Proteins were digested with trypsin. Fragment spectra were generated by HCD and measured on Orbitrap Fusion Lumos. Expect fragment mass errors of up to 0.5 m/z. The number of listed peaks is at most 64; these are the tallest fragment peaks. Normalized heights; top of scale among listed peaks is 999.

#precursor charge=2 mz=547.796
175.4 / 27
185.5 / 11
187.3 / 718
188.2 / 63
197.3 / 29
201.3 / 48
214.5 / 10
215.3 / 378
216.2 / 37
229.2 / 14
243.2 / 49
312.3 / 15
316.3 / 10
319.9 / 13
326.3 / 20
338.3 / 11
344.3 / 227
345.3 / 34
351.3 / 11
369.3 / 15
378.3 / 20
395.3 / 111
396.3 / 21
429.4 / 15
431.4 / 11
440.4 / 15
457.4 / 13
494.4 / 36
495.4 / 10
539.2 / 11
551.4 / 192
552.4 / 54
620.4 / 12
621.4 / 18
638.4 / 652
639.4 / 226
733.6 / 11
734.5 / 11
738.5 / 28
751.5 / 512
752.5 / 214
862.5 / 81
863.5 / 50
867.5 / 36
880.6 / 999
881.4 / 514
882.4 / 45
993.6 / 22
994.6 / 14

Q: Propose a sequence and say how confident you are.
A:
1. TLEISGVGYR - secure

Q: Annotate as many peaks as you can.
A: 175.4 y1, 187.3 a2, 197.3 b2-18, 215.3 b2, 326.3 b3-18, 338.3 y2, 344.3 b3, 395.3 y3, 396.3 y3 13C, 494.4 y4, 495.4 y4 13C, 551.4 y5, 552.4 y5 13C, 638.4 y6, 639.4 y6 13C, 751.5 y7, 752.5 y7 13C, 862.5 y8-18, 880.6 y8, 881.4 y8 13C, 993.6 y9, 994.6 y9 13C

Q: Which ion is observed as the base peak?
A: The ion y8 gives the peak at m/z 880.6; it corresponds to the last 8 residues (EISGVGYR), charge 1+.

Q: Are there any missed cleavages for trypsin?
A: None present.